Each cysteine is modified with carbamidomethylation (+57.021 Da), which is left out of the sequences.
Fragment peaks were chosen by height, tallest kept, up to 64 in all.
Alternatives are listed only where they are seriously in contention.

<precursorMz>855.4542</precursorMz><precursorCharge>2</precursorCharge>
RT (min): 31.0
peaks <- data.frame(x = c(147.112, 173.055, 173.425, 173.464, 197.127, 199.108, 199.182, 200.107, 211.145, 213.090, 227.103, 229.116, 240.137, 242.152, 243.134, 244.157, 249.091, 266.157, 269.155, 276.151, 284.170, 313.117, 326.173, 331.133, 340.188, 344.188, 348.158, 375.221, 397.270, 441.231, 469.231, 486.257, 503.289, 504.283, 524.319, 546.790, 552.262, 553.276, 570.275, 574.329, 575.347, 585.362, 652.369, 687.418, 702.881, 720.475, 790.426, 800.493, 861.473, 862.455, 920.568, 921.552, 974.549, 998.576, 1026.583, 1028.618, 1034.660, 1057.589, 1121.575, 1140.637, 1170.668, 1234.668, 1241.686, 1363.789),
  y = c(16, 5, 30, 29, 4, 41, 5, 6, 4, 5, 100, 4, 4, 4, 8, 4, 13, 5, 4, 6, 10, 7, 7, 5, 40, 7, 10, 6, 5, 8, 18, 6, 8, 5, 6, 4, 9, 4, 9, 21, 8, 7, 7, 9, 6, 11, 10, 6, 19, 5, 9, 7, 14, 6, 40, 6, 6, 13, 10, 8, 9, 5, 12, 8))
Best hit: [Delta:H(2)C(2)]-AELETNPELLAQVEK
Posterior probability: 90%
Calculated mass: 1708.8883 Da; Precursor error: +3.2 ppm; Matched intensity: 49%; Bonds covered: 11 of 14; Protein's organism: Fusobacterium nucleatum; Observed mass: 1708.894 Da
Ions assigned:
b2 227.10
a2 199.11
b3 340.19
y9 1026.58
y5 574.33
b4 469.23
y1 147.11
y11 1241.69
b5 570.28
b5-H2O 552.26
y4 503.29
int. EL 243.13
y10 1140.64
int. PELLAQ 652.37
y4-NH3 486.26
y7 800.49
y2 276.15
y3 375.22

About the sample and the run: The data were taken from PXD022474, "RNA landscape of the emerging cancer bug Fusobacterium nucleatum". The origin of the sample is Fusobacterium nucleatum subsp. nucleatum ATCC 23726. Cleavage enzyme: trypsin. Acquired on Orbitrap Fusion with HCD.